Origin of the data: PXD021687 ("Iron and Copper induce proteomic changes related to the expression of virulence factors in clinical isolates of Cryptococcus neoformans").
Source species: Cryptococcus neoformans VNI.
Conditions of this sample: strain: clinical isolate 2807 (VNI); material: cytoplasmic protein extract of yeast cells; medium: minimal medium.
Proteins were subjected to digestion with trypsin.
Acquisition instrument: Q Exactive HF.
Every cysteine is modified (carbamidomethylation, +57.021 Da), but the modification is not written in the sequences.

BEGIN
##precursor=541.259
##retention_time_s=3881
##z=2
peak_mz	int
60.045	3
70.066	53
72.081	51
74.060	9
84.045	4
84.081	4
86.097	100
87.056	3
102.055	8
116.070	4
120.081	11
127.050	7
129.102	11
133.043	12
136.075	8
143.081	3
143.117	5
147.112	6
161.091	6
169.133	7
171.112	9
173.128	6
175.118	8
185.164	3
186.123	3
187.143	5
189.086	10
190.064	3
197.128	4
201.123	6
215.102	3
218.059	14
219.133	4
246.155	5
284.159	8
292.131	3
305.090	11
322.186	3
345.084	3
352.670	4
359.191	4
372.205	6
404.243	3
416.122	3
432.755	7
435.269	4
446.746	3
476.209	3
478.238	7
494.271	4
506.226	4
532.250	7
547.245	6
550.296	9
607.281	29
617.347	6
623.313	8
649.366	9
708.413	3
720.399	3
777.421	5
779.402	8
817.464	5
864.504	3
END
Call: CGSGAVDLFR
ID confidence: confident
Modified residues: only the fixed ones
Matched intensity: 47%
Bonds covered: 8 of 9
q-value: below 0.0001
Protein match: Saccharopine dehydrogenase [NAD(+), L-lysine-forming] (CNAG_06849, J9VJI8)
Position in protein: 219-228
Organism: Cryptococcus neoformans
Residues whose order the peaks leave open: C1-G2
Labelled peaks: 86.097 (imm. L/I), 72.081 (imm. V), 218.059 (b2), 133.043 (a1), 305.090 (b3), 120.081 (imm. F), 649.366 (y5), 550.296 (y4), 171.112 (internal AV), 175.118 (y1), 532.250 (prec-H2O^2+), 777.421 (y7), 143.117 (internal AV-CO), 435.269 (y3), 60.045 (imm. S), 322.186 (y2), 215.102 (internal VD), 190.064 (a2), 720.399 (y6)